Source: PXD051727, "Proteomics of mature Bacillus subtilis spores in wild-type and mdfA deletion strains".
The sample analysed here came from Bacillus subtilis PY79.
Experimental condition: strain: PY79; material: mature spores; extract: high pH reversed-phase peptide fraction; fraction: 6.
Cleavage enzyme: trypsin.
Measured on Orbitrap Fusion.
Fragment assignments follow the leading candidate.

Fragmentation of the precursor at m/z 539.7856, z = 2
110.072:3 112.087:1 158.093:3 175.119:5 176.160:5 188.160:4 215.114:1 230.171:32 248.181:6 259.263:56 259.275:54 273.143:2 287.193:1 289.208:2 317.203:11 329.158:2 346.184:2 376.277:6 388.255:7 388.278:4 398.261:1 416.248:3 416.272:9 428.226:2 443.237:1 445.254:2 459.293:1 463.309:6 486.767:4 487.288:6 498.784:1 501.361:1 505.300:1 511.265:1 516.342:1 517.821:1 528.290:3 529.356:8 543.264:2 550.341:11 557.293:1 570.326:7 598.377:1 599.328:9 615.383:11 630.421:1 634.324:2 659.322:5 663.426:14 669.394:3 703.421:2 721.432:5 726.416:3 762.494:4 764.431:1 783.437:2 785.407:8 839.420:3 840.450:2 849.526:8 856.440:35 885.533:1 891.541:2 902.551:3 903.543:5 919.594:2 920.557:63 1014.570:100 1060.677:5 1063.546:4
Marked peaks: y(1) at 175.12; y(4) at 346.18; y(5) at 445.25; b(1) at 416.25; b(2) at 487.29; b(3) at 634.32; y(1)-17 at 158.09; y(2)-17 at 215.11; y(4)-17 at 329.16; y(5)-17 at 428.23; y(6)-64 at 528.29; y(7)-64 at 599.33; b(3)-64 at 570.33; b(4)-64 at 669.39; b(5)-64 at 726.42; b(6)-64 at 783.44; a(1) at 388.26; a(2) at 459.29; imm(R-17) at 112.09; intact tag at 230.17
Ranked matches:
1. [+229.1629]-WAM[+15.9949]VGGGR	0.90
Formula: C44[13C]4H76N13[15N]O12S; Monoisotopic mass: 1077.5592 Da; Precursor error: -2.4 ppm; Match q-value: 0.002; Protein match: Uncharacterized oxidoreductase YfiI (yfiI, P94437); Residues: 15-22; Organism: Bacillus subtilis; Residues the ladder does not order: none